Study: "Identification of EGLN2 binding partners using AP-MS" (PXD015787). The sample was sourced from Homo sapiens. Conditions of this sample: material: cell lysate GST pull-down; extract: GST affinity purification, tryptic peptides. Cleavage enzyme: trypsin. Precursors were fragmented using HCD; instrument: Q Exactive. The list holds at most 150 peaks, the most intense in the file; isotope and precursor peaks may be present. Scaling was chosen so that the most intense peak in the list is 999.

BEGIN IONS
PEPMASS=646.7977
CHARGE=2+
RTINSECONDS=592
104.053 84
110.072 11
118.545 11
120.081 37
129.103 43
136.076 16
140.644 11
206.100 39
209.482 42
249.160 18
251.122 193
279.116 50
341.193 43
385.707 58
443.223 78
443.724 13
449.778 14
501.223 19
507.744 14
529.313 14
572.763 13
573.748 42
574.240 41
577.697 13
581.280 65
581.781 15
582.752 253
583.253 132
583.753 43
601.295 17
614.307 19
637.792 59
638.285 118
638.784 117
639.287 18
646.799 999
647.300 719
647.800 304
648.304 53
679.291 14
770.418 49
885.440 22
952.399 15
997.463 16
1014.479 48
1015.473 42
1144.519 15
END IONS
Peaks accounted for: y(2) at 341.19; y(3) at 501.22; y(4) at 614.31; y(5) at 770.42; y(5)++ at 385.71; y(6) at 885.44; y(6)++ at 443.22; y(7) at 1014.48; y(7)++ at 507.74; y(8)++ at 581.28; b(2) at 279.12; b(5) at 679.29; b(7) at 952.40; b(8)++ at 573.75; y(1)-H2O at 129.10; y(7)-NH3 at 997.46; y(8)-NH3 at 1144.52; y(8)-NH3++ at 572.76; a(2) at 251.12; precursor-H2O++ at 637.79; precursor-NH3++ at 638.29; precursor++ at 646.80; imm M at 104.05; imm H at 110.07; imm F at 120.08; y(6)++ M+1 at 443.72; y(8)++ M+1 at 581.78; precursor-NH3++ M+1 at 638.78; precursor-NH3++ M+2 at 639.29; precursor++ M+1 at 647.30; precursor++ M+2 at 647.80; precursor++ M+3 at 648.30
Sequence: MFEDRLC(cam)H(cam)K, probability 90%
Modifications: carbamidomethylation on C7 and carbamidomethylation on H8
Chemical formula: C54H85N17O16S2
Error: +0.5 ppm
Matched intensity: 83%
Backbone bonds with an ion: 8 of 8
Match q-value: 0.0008
From protein: Glutathione S-transferase class-mu 26 kDa isozyme (P08515)
Location: 132-140
Neutral mass: 1291.581 Da
Order not fixed by the main ion series: none